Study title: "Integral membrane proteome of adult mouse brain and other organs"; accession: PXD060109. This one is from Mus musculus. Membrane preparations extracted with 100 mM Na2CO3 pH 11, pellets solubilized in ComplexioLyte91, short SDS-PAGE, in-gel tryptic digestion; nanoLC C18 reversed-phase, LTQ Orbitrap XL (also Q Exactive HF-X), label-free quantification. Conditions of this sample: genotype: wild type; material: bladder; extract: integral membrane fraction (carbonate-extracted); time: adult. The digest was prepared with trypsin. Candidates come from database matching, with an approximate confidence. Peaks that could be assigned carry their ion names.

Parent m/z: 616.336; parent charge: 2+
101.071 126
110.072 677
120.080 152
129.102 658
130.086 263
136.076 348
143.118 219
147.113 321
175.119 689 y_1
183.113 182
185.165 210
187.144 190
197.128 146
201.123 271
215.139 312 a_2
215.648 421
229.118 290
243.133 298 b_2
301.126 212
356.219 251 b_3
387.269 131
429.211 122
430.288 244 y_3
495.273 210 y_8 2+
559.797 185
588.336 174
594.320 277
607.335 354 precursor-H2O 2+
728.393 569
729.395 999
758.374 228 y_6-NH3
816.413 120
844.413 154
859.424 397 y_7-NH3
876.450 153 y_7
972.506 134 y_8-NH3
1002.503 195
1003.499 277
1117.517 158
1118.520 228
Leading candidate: [Formyl]-TILTTEDRVR
Estimated confidence: 0.30
Alternatives: T[Formyl]ILTTEDRVR (0.05)
The doubt is over which residue is modified.